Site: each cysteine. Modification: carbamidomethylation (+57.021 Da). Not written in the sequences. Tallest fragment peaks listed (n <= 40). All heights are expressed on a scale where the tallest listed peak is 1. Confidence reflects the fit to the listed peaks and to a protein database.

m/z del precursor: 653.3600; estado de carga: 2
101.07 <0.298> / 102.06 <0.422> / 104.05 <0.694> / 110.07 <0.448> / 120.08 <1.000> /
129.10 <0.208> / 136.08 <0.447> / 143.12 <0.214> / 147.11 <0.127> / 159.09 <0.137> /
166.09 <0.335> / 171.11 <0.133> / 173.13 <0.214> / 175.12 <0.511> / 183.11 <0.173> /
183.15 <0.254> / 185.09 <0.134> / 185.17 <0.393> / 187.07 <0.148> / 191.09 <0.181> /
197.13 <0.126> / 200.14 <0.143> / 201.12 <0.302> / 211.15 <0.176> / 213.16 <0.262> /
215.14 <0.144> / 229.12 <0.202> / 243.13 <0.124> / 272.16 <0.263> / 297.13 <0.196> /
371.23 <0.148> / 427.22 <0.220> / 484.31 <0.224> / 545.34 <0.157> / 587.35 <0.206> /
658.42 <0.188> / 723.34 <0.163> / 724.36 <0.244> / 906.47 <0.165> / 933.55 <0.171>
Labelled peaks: y1 +F 166.09 | y2 +M 297.13 | y6 723.34 | b2 +LV 213.16 | b4 +TG 371.23 | b5 +L 484.31 | a2 185.17 | internal TGL 272.16 | internal PLSE 427.22 | E immonium 102.06 | M immonium 104.05 | F immonium 120.08
Sequence: LVTGLVPLSEMF
P(correct): 99%
Mods: none
Formula: C61H100N12O17S
Precursor mass error: +0.3 ppm
Bond coverage: 6 of 11
Residues the ladder does not order: L1-V2, T3-G4, P7-E10

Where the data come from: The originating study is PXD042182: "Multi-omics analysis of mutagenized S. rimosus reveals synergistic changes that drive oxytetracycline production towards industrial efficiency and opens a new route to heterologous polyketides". organism=Streptomyces rimosus subsp. rimosus. Recorded for this sample: material: cells. Enzyme used for proteolysis: trypsin. MS/MS acquired on Q Exactive HF. These are deconvoluted peaks, so an ion of higher charge, the precursor included, can appear at its 1+ m/z.